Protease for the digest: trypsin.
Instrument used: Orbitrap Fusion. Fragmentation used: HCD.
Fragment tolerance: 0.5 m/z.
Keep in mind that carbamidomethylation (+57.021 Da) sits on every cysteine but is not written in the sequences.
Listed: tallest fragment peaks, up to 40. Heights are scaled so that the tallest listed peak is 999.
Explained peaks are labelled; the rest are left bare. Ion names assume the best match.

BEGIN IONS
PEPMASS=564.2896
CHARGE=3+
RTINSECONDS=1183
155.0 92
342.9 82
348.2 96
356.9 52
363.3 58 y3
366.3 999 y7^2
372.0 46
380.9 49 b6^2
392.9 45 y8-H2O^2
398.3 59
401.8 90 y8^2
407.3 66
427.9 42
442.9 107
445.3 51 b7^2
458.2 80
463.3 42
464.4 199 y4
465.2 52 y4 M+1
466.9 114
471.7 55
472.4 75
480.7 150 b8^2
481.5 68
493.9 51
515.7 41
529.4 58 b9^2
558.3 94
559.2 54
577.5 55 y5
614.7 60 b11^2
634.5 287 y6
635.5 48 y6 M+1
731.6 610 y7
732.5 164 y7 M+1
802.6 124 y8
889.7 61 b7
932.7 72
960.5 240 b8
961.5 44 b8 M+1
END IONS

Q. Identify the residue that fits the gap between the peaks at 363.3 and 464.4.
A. The gap amounts to 101.1; the matching residue is threonine (T) at residue mass 101.0.

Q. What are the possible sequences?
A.
  TRKENMEAPGITSTR 0.99

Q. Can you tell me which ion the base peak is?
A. The ion y7^2 accounts for m/z 366.3: the last 7 residues (PGITSTR), charge 2+.

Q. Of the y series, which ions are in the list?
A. y3, y4, y5, y6, y7 and y8.

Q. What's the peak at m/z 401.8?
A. The peak at m/z 401.8 is the ion y8^2, which here means the last 8 residues (APGITSTR), charge 2+.